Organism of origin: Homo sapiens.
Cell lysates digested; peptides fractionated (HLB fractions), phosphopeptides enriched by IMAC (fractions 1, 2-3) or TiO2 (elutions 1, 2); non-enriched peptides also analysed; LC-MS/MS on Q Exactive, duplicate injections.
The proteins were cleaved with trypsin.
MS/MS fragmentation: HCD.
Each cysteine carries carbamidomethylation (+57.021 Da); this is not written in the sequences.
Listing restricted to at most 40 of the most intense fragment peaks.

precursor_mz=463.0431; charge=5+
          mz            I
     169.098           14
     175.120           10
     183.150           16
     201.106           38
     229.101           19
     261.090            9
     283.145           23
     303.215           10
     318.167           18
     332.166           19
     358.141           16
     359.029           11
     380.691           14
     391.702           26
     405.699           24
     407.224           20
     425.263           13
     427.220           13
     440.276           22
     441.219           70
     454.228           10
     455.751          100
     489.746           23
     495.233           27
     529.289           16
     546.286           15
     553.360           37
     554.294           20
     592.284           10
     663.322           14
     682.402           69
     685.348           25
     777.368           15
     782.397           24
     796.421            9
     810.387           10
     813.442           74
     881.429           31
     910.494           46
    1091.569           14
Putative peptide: NKDHPAFAPLYFPMELHRK [0.99]
Matched intensity: 78%
Bonds covered: 14 of 18
Protein: Heme oxygenase 2 (HMOX2, P30519)
Position in protein: 88-106
Species: Homo sapiens
Precursor neutral mass: 2310.179 Da
Fragment assignments: 455.751 -> y7²⁺; 813.442 -> y6; 441.219 -> b8²⁺; 682.402 -> y5; 910.494 -> y7; 201.106 -> int PM-CO; 553.360 -> y4; 881.429 -> b8; 495.233 -> b4; 405.699 -> b7²⁺; 782.397 -> a7; 489.746 -> b9²⁺; 440.276 -> y3; 407.224 -> y6²⁺; 229.101 -> int PM; 332.166 -> b6²⁺; 358.141 -> int PME; 529.289 -> y8²⁺; 546.286 -> b10²⁺; 1091.569 -> b10; 663.322 -> b6; 169.098 -> int PA; 592.284 -> b5; 810.387 -> b7; 303.215 -> y2; 261.090 -> int ME; 796.421 -> y6-NH3